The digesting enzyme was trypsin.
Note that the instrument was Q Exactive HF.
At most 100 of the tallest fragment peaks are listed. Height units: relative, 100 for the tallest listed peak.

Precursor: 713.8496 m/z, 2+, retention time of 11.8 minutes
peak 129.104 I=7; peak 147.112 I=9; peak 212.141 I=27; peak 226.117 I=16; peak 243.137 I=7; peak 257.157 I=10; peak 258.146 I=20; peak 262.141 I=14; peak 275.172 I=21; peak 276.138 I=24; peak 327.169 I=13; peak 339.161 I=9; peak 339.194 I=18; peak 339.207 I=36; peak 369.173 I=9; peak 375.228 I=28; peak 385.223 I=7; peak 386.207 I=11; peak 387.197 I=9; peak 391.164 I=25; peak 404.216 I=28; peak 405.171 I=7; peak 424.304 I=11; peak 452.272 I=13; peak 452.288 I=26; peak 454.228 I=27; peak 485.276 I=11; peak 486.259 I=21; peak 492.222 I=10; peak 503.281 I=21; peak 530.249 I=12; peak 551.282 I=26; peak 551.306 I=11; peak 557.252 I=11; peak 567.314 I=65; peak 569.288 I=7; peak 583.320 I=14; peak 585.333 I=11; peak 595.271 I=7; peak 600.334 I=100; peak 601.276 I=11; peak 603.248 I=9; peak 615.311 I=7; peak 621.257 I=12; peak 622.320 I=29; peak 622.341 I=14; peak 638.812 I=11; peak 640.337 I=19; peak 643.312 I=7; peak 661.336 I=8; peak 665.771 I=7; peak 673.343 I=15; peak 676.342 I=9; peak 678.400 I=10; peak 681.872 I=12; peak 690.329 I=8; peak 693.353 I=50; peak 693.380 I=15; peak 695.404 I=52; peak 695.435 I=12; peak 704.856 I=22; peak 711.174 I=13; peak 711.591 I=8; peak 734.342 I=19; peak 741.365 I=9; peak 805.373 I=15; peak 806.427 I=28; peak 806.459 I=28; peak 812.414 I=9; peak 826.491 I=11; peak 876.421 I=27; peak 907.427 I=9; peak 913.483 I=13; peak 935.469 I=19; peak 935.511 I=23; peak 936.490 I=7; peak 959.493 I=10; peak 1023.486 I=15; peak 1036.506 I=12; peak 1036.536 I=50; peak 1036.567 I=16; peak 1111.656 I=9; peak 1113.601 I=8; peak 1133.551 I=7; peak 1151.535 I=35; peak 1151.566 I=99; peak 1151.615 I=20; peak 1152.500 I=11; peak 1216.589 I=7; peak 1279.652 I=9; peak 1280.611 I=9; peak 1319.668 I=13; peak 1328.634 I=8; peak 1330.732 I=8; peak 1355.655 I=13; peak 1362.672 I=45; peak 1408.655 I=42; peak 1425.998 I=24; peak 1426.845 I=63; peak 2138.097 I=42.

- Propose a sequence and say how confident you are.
  M(ox)KDTELAAFEQK
ID confidence: almost certain, 99%

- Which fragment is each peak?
  y10 at 1151.566; y6 at 693.353; y9 at 1036.536; y5 at 622.320; y3 at 404.216; y7 at 806.427; b2-CH4SO at 212.141; b8 at 876.421; y4 at 551.282; b3 at 391.164; b2 at 276.138; parent-H2O++ at 704.856; y2 at 275.172; y2-NH3 at 258.146; b6 at 734.342; y8 at 935.469; y11++ at 640.337; b9 at 1023.486; b7 at 805.373; b3-CH4SO at 327.169; b5 at 621.257; y3-H2O at 386.207; b4 at 492.222; y11 at 1279.652; b5-H2O at 603.248; y6-NH3 at 676.342; b8-CH4SO at 812.414; y1 at 147.112; b11-CH4SO at 1216.589; y10-H2O at 1133.551

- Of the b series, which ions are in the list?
  b2, b3, b4, b5, b6, b7, b8 and b9.

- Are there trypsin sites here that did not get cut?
  1: after K2.

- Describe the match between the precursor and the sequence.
  Calculated m/z 713.8478 implies an error of +2.6 ppm.